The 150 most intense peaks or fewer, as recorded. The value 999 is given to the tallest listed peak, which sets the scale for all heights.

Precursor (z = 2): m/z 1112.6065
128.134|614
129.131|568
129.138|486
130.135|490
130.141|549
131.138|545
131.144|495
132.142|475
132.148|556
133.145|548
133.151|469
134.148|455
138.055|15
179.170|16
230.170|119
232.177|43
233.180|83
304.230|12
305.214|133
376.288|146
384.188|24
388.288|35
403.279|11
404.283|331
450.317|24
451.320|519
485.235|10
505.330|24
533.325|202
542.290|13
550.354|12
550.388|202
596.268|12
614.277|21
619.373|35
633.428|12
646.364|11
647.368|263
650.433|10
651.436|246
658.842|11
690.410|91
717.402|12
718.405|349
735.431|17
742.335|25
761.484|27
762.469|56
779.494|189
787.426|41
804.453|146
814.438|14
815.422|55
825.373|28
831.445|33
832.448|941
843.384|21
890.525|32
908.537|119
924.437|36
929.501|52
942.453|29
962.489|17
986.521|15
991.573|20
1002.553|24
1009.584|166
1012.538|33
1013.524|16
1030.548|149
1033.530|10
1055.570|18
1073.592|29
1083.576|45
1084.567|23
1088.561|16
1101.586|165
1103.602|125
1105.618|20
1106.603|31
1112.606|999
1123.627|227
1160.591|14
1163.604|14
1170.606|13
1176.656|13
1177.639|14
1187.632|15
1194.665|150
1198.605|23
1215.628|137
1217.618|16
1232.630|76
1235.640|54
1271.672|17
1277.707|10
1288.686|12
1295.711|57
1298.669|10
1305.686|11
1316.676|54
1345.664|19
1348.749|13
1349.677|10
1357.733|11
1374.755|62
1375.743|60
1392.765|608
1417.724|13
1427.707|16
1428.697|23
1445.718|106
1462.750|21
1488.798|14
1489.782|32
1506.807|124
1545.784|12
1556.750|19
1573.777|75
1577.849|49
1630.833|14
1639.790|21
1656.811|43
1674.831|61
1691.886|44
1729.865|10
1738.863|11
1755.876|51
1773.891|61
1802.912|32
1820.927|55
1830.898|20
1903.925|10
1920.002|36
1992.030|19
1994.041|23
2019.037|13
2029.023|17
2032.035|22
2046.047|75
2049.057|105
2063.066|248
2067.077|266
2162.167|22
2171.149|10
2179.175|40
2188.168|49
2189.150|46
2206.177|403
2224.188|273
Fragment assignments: 128.134: reporter ion | 129.131: reporter ion | 129.138: reporter ion | 130.135: reporter ion | 130.141: reporter ion | 131.138: reporter ion | 131.144: reporter ion | 132.142: reporter ion | 132.148: reporter ion | 133.145: reporter ion | 133.151: reporter ion | 134.148: reporter ion | 305.214: whole tag | 376.288: a1 | 384.188: int ANPT | 404.283: b1 | 451.320: y1 | 485.235: int PTANT | 505.330: a2 | 533.325: b2 | 550.388: y2 | 614.277: int PTANTE | 619.373: a3 | 633.428: y3-H2O | 647.368: b3 | 651.436: y3 | 690.410: a4 | 718.405: b4 | 761.484: y4-H2O | 762.469: y4-NH3 | 779.494: y4 | 804.453: a5 | 814.438: b5-H2O | 815.422: b5-NH3 | 832.448: b5 | 890.525: y5-H2O | 908.537: y5 | 929.501: b6 | 991.573: y6-H2O | 1002.553: a7 | 1009.584: y6 | 1012.538: b7-H2O | 1013.524: b7-NH3 | 1030.548: b7 | 1073.592: a8 | 1083.576: b8-H2O | 1101.586: b8 | 1103.602: p-H2O²⁺ | 1105.618: y7-H2O | 1106.603: y7-NH3 | 1112.606: p²⁺ | 1123.627: y7 | 1176.656: y8-H2O | 1177.639: y8-NH3 | 1187.632: a9 | 1194.665: y8 | 1198.605: b9-NH3 | 1215.628: b9 | 1277.707: y9-H2O | 1288.686: a10 | 1295.711: y9 | 1298.669: b10-H2O | 1316.676: b10 | 1374.755: y10-H2O | 1392.765: y10 | 1417.724: a11 | 1427.707: b11-H2O | 1428.697: b11-NH3 | 1445.718: b11 | 1488.798: y11-H2O | 1489.782: y11-NH3 | 1506.807: y11 | 1545.784: a12 | 1556.750: b12-NH3 | 1573.777: b12 | 1577.849: y12 | 1656.811: b13-H2O | 1674.831: b13 | 1691.886: y13 | 1755.876: b14-H2O | 1773.891: b14 | 1802.912: y14-H2O | 1820.927: y14
Best candidate: (+304.21)-VENANPTANTEQTVK(+304.21) (prob. 99%)
Modified residues: a TMTpro tag on the N-terminus and a TMTpro tag on K15
Chemical formula: C82[13C]14H160N22[15N]4O33
Monoisotopic mass: 2223.1992 Da
Bonds covered: 14 of 14
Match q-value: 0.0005

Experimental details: Sample origin: Rattus norvegicus. The sample was digested using trypsin. Instrument used: Q Exactive HF.